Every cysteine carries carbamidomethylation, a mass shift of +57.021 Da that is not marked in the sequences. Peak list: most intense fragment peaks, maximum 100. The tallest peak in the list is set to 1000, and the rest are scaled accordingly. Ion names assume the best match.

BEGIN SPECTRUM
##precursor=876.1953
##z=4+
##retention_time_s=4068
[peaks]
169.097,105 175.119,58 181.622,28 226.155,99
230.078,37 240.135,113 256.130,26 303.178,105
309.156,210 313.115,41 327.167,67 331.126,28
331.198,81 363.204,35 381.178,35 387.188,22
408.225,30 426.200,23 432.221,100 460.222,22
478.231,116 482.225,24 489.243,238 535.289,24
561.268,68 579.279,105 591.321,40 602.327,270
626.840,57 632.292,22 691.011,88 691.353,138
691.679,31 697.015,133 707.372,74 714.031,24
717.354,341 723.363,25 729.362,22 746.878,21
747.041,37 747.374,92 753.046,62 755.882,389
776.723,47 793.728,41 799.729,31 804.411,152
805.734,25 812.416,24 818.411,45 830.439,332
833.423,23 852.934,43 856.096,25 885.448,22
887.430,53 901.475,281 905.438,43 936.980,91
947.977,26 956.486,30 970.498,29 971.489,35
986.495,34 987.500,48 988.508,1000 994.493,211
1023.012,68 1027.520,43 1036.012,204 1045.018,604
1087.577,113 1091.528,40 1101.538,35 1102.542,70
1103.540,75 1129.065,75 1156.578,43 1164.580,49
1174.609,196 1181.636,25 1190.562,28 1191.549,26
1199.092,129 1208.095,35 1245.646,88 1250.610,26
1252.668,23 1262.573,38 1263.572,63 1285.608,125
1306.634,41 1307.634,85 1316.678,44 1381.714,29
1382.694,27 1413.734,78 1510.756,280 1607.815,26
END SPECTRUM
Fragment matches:
175.119 y1 +R
303.178 y2 +Q
432.221 y3 +E
489.243 y4 +G
602.327 y5 +L
717.354 y6 +D
830.439 y7 +L
901.475 y8 +A
988.508 y9 +S
1087.577 y10 +V
1174.609 y11 +S
1245.646 y12 +A
1316.678 y13 +A
1413.734 y14 +P
707.372 y14^2
947.977 y19^2
226.155 b2 +PK
1181.636 b12
591.321 b12^2
1252.668 b13 +A
626.840 b13^2
1381.714 b14 +E
1510.756 b15 +E
755.882 b15^2
1607.815 b16 +P
804.411 b16^2
852.934 b17^2 +P
936.980 b19^2 +PA
994.493 b20^2 +D
1045.018 b21^2 +T
1129.065 b23^2 +PA
1164.580 b24^2 +A
1208.095 b25^2 +S
970.498 y9-18
971.489 y9-17
535.289 y10-18^2
987.500 y20-18^2
746.878 b15-18^2
747.374 b15-17^2
1036.012 b21-18^2
1199.092 b25-18^2
169.097 internal PA
240.135 internal PAA
327.167 internal PAAS
363.204 internal PPPA
381.178 internal PPAD
387.188 internal SALD
426.200 internal PAQE
478.231 internal PPPAD
482.225 internal PPADT
579.279 internal PPPADT
Leading candidate: PKPPPPPAQEAAAEEPPPADTPAASVSALDLGEQR, 99%
Modifications: none; Molecular formula: C153H241N41O53; Calculated mass: 3500.7423 Da; Protein: Centromere protein V (Cenpv, A0A8C2M1X8); Taxon: Cricetulus griseus; Residues whose order the peaks leave open: P1-K2, P3-A12, P18-A19

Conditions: Origin (species): Cricetulus griseus. Cells treated briefly with cycloheximide, pelleted, RIPA lysis with sonication, semi-automated SP3 tryptic digestion; nano-LC C18 (50 cm PepMap) 140 min gradient, Orbitrap Eclipse positive-mode DDA with HCD, Orbitrap MS2. Sample conditions: strain: CHO-K1GS (non-antibody producing); material: cell pellet; medium: CD FortiCHO with 4 mM L-glutamine; treatment: cycloheximide before harvest; dose: 100 µg/ml for 5 min; time: 96 h (exponential phase). Protease: trypsin. Instrument used: Orbitrap Eclipse. Fragmentation used: HCD.